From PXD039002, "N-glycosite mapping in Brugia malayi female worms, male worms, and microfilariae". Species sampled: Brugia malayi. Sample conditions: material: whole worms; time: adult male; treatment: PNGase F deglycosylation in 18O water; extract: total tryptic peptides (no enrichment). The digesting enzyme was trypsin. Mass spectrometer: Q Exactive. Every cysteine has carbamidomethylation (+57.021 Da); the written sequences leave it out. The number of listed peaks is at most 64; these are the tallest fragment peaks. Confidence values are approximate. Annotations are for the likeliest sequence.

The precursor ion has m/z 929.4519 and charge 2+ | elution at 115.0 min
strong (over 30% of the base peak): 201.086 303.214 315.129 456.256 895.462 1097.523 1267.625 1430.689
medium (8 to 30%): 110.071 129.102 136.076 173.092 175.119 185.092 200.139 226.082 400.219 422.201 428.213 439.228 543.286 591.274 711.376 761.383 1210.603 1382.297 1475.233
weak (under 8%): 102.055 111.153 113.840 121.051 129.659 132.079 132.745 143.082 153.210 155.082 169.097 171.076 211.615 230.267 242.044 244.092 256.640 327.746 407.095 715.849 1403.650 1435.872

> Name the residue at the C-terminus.
Arginine [R].

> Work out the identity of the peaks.
102.055 imm E
136.076 imm Y
169.097 int(PA)
173.092 a2
175.119 y1
185.092 int(PS)
201.086 b2
226.082 int(EN-H2O)
244.092 int(EN)
315.129 b3
400.219 a4
428.213 b4
439.228 y4-NH3
456.256 y4
543.286 y5
591.274 b5
711.376 y7
715.849 y14++
761.383 b7
895.462 y9
1097.523 y11
1210.603 y12
1267.625 y13
1430.689 y14

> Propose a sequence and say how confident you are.
1. AENIYGISDPSPASPPSR - 99%

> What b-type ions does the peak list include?
b2, b3, b4, b5 and b7.